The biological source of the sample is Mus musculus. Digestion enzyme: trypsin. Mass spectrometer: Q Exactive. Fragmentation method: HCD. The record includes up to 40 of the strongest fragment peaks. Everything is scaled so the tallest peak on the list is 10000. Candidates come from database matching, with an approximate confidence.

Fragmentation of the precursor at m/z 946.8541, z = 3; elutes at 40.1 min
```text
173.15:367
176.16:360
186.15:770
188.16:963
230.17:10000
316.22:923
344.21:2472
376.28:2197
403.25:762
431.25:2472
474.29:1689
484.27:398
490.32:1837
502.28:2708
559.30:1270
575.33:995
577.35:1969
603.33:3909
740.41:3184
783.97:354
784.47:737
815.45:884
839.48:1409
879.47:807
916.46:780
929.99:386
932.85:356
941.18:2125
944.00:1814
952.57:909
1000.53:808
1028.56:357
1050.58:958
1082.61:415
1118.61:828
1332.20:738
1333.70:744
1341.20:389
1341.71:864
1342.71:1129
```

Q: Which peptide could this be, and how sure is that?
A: (tmt)-NSATPSELNEK(tmt)QELVYSNK(tmt), high

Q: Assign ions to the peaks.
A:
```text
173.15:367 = none
176.16:360 = none
186.15:770 = none
188.16:963 = none
230.17:10000 = cleaved tag
316.22:923 = a1
344.21:2472 = b1
376.28:2197 = y1
403.25:762 = a2
431.25:2472 = b2
474.29:1689 = a3
484.27:398 = b3-H2O
490.32:1837 = y2
502.28:2708 = b3
559.30:1270 = none
575.33:995 = a4
577.35:1969 = y3
603.33:3909 = b4
740.41:3184 = y4
783.97:354 = y9^2
784.47:737 = none
815.45:884 = b11^2
839.48:1409 = y5
879.47:807 = b12^2
916.46:780 = b7
929.99:386 = none
932.85:356 = none
941.18:2125 = precursor-NH3^3
944.00:1814 = b13^2
952.57:909 = y6
1000.53:808 = b14^2
1028.56:357 = none
1050.58:958 = none
1082.61:415 = none
1118.61:828 = y15^2
1332.20:738 = none
1333.70:744 = none
1341.20:389 = none
1341.71:864 = none
1342.71:1129 = none
```